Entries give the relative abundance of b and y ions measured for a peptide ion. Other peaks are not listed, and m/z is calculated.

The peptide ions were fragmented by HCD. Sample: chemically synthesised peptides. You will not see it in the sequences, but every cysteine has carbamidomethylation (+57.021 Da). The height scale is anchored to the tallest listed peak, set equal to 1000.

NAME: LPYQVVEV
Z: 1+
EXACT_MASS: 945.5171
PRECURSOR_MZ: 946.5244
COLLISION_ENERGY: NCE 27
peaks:
  211.144 [110] = b2
  374.207 [120] = b3
  502.266 [760] = b4
  601.334 [1000] = b5
  700.403 [670] = b6
  829.445 [510] = b7
  833.440 [80] = y7

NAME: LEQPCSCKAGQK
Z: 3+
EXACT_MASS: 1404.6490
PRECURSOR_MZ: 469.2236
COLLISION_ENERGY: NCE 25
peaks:
  147.113 [20] = y1
  243.134 [290] = b2
  332.193 [20] = y3
  371.193 [80] = b3
  389.697 [40] = y7++
  403.230 [20] = y4
  469.713 [50] = y8++
  518.239 [1000] = y9++
  582.268 [280] = y10++
  646.790 [280] = y11++
  691.356 [10] = y6
  778.388 [30] = y7
  938.418 [20] = y8
  1035.471 [40] = y9

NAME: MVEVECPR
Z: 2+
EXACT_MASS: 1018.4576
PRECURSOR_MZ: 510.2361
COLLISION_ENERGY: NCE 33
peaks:
  175.119 [150] = y1
  231.116 [290] = b2
  272.172 [110] = y2
  360.159 [110] = b3
  432.202 [160] = y3
  561.245 [240] = y4
  660.313 [390] = y5
  789.356 [1000] = y6
  888.424 [150] = y7

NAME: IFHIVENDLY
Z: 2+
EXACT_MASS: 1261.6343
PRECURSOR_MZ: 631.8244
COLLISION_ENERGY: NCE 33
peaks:
  182.081 [550] = y1
  261.160 [10] = b2
  295.165 [100] = y2
  370.211 [30] = b6++
  398.219 [660] = b3
  427.232 [40] = b7++
  484.745 [120] = b8++
  511.303 [460] = b4
  541.287 [80] = b9++
  610.371 [330] = b5
  739.414 [240] = b6
  853.457 [110] = b7
  968.484 [1000] = b8
  1081.568 [100] = b9

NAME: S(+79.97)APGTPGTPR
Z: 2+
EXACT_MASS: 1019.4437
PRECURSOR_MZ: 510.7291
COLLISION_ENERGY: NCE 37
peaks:
  175.119 [80] = y1
  264.150 [130] = y5++
  272.172 [80] = y2
  314.674 [40] = y6++
  373.219 [40] = y3
  391.711 [260] = y8++
  430.241 [80] = y4
  527.294 [1000] = y5
  628.341 [150] = y6
  685.363 [610] = y7
  782.416 [290] = y8
  853.453 [10] = y9

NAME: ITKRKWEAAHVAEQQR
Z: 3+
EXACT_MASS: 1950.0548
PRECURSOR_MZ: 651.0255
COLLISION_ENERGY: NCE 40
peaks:
  175.119 [180] = y1
  215.139 [30] = b2
  303.178 [30] = y2
  431.236 [160] = y3
  434.225 [130] = y7++
  469.744 [20] = y8++
  471.780 [20] = b7++
  499.335 [40] = b4
  507.298 [40] = b8++
  542.817 [60] = b9++
  560.279 [150] = y4
  611.346 [270] = b10++
  627.430 [30] = b5
  631.316 [1000] = y5
  660.880 [70] = b11++
  696.399 [30] = b12++
  730.384 [710] = y6
  760.920 [20] = b13++
  813.509 [20] = b6
  867.443 [160] = y7
  868.969 [20] = y14++
  919.493 [40] = y15++
  938.480 [50] = y8
  942.552 [90] = b7
  1009.517 [50] = y9
  1013.589 [70] = b8
  1084.626 [140] = b9
  1138.560 [10] = y10

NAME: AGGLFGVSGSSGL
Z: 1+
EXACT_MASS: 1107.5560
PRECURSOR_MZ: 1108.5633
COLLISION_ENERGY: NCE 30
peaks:
  129.066 [50] = b2
  132.102 [80] = y1
  186.087 [130] = b3
  276.155 [310] = y3
  299.171 [580] = b4
  363.187 [210] = y4
  420.209 [290] = y5
  446.240 [360] = b5
  503.261 [1000] = b6
  507.241 [990] = y6
  602.330 [830] = b7
  606.309 [220] = y7
  663.331 [510] = y8
  689.362 [270] = b8
  746.383 [200] = b9
  810.399 [440] = y9
  833.415 [180] = b10
  920.447 [110] = b11
  977.469 [80] = b12

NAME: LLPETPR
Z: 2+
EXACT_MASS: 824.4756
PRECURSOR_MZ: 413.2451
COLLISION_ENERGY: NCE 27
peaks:
  227.175 [80] = b2
  272.172 [20] = y2
  300.161 [1000] = y5++
  356.703 [20] = y6++
  373.219 [130] = y3
  502.262 [110] = y4
  599.315 [690] = y5